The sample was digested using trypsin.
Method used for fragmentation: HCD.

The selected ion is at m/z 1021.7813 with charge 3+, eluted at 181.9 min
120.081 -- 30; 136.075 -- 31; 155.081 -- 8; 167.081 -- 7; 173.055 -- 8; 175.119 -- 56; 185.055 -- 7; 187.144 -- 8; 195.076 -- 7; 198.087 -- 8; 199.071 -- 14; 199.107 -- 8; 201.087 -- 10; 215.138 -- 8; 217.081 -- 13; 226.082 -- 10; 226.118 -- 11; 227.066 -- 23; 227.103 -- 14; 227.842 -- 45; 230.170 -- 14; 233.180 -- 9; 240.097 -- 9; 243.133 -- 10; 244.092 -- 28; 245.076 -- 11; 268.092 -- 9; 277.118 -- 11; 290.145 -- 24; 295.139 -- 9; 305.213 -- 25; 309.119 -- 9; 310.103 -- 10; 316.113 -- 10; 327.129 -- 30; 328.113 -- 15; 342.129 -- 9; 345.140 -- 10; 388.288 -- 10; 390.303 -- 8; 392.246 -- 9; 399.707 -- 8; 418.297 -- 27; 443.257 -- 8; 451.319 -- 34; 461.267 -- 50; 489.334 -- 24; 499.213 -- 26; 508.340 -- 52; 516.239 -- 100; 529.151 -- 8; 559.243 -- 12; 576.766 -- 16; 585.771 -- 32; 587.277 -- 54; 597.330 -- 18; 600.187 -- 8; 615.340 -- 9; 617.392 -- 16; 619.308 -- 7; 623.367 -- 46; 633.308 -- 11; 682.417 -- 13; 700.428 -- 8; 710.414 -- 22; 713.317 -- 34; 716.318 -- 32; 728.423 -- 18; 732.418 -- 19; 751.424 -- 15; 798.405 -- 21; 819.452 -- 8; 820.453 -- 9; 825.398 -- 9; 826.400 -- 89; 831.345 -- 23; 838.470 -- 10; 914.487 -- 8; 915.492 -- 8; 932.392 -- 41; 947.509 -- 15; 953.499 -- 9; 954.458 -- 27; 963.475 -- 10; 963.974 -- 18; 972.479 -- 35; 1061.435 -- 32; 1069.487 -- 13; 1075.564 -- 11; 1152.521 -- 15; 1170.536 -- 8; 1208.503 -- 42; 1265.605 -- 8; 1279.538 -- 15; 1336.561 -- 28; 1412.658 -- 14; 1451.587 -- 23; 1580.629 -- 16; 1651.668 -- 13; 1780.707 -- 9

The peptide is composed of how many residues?
25 residues.

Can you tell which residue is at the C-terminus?
Arginine, written R.

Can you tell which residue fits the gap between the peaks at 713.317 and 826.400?
The gap comes to 113.083. The residue that fits is leucine or isoleucine (L/I), residue mass 113.084.

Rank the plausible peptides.
(+304.21)-SS(+79.97)PGIQDTLEAEDGAFETDEAPEDR
Match confidence: high

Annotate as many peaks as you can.
mz,ion
175.119,y1
290.145,y2
516.239,y4
587.277,y5
716.318,y6
831.345,y7
932.392,y8
1061.435,y9
1208.503,y10
1279.538,y11
1336.561,y12
1451.587,y13
1580.629,y14
1651.668,y15
1780.707,y16
392.246,b1
559.243,b2
713.317,b4
826.400,b5
954.458,b6
1069.487,b7
1170.536,b8
1412.658,b10
499.213,y4-NH3
461.267,b2-H3PO4
615.340,b4-H3PO4
728.423,b5-H3PO4
1152.521,b8-H2O
1265.605,b9-H2O
798.405,a5
155.081,internal-PG
173.055,internal-DG
187.144,internal-TL-CO
199.071,internal-DT-H2O
199.107,internal-PE-CO
201.087,internal-EA
215.138,internal-TL
217.081,internal-DT
227.066,internal-ED-H2O
227.103,internal-PE
243.133,internal-LE
244.092,internal-QD
245.076,internal-ED
277.118,internal-FE
316.113,internal-AED
327.129,internal-QDT-H2O
342.129,internal-PED
345.140,internal-QDT
120.081,immonium F
305.213,whole tag